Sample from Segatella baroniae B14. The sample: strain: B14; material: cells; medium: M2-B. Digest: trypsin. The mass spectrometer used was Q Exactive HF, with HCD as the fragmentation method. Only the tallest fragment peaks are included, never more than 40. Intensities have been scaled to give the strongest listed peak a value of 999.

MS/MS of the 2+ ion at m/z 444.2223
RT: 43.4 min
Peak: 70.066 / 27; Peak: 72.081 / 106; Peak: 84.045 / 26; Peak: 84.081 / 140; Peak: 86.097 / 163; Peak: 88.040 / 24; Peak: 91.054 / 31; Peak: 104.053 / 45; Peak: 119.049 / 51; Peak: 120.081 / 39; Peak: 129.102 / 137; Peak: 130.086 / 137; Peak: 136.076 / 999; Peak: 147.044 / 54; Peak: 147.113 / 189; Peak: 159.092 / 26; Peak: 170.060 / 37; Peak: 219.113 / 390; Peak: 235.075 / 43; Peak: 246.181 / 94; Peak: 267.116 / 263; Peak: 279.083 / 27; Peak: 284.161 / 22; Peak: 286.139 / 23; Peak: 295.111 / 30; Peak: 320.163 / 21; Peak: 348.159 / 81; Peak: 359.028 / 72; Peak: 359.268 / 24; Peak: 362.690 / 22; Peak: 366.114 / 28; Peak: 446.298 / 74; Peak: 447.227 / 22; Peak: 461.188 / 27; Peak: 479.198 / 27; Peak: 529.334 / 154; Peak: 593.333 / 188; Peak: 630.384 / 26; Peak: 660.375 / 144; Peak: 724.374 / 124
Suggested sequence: YMM[Oxidation]SLVK
Posterior probability: 99%
Molecular formula: C39H66N8O11S2; Share of listed intensity explained: 78%; Bonds covered: 6 of 6; Source protein: DUF4252 domain-containing protein (PBR_0049, D8DXL6); Precursor neutral mass: 886.430 Da; Residues the ladder does not order: none
Explained peaks: imm(Y) at 136.076, a2 at 267.116, y1 at 147.113, y5 at 593.333, imm(L/I) at 86.097, y5-CH4SO at 529.334, y6-CH4SO at 660.375, imm(K-NH3) at 84.081, y1-NH3 at 130.086, y1-H2O at 129.102, y6 at 724.374, imm(V) at 72.081, y2 at 246.181, int. M[Oxidation]SL at 348.159, y4 at 446.298, imm(M) at 104.053, int. M[Oxidation]S at 235.075, b2 at 295.111, int. MM[Oxidation]S at 366.114, int. MM[Oxidation] at 279.083, int. MM[Oxidation]SL at 479.198, y3 at 359.268, y6^2 at 362.690, int. M[Oxidation]SLV at 447.227